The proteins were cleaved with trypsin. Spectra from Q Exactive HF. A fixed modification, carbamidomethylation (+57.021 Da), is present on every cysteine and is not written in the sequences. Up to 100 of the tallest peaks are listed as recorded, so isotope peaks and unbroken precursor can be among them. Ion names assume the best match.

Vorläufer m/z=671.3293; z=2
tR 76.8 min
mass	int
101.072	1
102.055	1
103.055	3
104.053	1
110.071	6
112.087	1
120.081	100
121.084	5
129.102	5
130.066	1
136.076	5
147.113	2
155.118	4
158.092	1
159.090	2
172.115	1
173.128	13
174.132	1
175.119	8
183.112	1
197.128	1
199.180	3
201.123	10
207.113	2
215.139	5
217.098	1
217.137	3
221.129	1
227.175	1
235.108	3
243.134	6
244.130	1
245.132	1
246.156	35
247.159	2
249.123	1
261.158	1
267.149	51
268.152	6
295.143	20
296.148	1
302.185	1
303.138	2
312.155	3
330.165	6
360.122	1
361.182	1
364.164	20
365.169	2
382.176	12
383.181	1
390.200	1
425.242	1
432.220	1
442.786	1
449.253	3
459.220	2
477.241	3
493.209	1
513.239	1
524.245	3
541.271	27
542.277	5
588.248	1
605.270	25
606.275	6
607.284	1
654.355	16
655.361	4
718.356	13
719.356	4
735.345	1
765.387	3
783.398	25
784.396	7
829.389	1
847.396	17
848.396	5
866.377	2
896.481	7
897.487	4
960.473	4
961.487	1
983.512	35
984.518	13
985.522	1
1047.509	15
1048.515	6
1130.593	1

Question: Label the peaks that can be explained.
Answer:
175.119,y1
246.156,y2
361.182,y3
605.270,y5
303.138,y5^2
718.356,y6
847.396,y7
960.473,y8
1047.509,y9
295.143,b2
382.176,b3
158.092,y1-NH3
541.271,y5-CH4SO
588.248,y5-NH3
654.355,y6-CH4SO
783.398,y7-CH4SO
829.389,y7-H2O
896.481,y8-CH4SO
983.512,y9-CH4SO
364.164,b3-H2O
267.149,a2
173.128,int(SI-CO)
183.112,int(SI-H2O)
201.123,int(SI)
207.113,int(FS-CO)
215.139,int(IE-CO)
217.098,int(FS-H2O)
235.108,int(FS)
243.134,int(IE)
312.155,int(SIE-H2O)
330.165,int(SIE)
360.122,int(PM[+15.9949]D)
102.055,immonium E
104.053,immonium M
112.087,immonium R-NH3
120.081,immonium F
121.084,immonium F M+1
174.132,int(SI-CO) M+1
247.159,y2 M+1
268.152,a2 M+1
296.148,b2 M+1
365.169,b3-H2O M+1
383.181,b3 M+1
542.277,y5-CH4SO M+1
606.275,y5 M+1
607.284,y5 M+2
655.361,y6-CH4SO M+1
719.356,y6 M+1
784.396,y7-CH4SO M+1
848.396,y7 M+1
897.487,y8-CH4SO M+1
984.518,y9-CH4SO M+1
985.522,y9-CH4SO M+2
1048.515,y9 M+1

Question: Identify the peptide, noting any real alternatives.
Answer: FFSIELPM[+15.9949]DAR (confidence 99%)